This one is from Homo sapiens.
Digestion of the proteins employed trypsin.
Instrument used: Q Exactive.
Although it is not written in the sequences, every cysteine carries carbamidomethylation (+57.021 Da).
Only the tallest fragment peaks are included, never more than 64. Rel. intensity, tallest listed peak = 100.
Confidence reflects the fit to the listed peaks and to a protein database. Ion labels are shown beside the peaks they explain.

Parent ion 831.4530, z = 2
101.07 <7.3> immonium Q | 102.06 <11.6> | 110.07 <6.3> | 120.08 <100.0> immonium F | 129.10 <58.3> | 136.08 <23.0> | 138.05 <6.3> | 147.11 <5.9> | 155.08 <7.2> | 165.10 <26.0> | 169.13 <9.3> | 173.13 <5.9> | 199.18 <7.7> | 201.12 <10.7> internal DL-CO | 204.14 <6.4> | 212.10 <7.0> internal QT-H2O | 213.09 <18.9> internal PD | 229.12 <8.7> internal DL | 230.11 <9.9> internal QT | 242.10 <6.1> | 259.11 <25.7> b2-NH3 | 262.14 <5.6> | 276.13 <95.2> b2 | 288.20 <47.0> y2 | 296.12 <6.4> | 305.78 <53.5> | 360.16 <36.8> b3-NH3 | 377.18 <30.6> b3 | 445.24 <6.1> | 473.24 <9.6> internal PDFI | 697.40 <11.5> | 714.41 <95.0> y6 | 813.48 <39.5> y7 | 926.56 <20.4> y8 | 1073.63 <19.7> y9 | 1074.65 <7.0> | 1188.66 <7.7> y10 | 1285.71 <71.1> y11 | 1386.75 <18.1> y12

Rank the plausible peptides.
FQTPDFIVPLTDLR (90%)

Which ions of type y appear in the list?
y2, y6, y7, y8, y9, y10, y11 and y12.

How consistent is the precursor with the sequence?
The error is +5.4 ppm, given a calculated m/z of 831.4485.